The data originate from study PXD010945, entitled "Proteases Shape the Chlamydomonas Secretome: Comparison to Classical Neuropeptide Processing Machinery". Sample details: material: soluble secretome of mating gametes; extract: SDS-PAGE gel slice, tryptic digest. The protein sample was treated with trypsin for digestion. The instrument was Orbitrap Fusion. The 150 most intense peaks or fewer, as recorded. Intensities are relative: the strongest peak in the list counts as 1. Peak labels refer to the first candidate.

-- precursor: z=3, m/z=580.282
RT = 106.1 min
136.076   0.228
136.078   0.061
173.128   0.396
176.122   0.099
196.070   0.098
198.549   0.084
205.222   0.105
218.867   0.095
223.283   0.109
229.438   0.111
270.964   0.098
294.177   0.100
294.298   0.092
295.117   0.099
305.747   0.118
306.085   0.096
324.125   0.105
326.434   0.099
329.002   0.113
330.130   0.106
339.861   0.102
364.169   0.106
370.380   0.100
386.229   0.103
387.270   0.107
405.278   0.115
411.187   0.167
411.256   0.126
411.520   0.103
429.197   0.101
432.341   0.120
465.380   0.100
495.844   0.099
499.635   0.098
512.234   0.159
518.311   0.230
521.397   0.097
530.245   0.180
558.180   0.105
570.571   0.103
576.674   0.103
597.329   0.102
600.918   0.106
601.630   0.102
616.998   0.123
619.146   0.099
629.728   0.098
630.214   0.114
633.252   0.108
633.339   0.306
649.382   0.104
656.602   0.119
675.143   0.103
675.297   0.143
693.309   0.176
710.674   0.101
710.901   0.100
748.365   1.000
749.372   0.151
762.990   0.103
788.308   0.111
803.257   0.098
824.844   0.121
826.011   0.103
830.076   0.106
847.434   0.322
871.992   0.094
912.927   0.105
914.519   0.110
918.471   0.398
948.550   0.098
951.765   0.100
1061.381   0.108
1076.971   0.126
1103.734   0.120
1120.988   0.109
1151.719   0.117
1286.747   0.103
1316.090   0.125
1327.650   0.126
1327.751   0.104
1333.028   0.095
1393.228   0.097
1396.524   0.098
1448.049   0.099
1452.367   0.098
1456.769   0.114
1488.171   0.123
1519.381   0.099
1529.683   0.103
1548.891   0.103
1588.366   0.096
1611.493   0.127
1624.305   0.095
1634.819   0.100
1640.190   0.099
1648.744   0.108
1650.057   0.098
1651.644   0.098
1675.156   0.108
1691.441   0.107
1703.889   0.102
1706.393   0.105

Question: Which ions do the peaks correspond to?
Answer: imm. Y (136.076); a2 (173.128); EEA internal (330.130); y3 (387.270); VEEA internal (429.197); b5-18 (512.234); y4 (518.311); b5 (530.245); y5 (633.339); b6-18 (675.297); b6 (693.309); y6 (748.365); y6 13C (749.372); y7 (847.434); y8 (918.471)

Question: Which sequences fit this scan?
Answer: TVEEAYQAVDDMLVR
Confidence in the match: near certain

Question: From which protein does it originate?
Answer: phosphoribosylamine--glycine ligase (CHLRE_18g749497v5, A0A2K3CNK2), residues 192 to 206.

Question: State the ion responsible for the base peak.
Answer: m/z 748.365 is identified as y6, representing the last 6 residues (DDMLVR), charge 1+.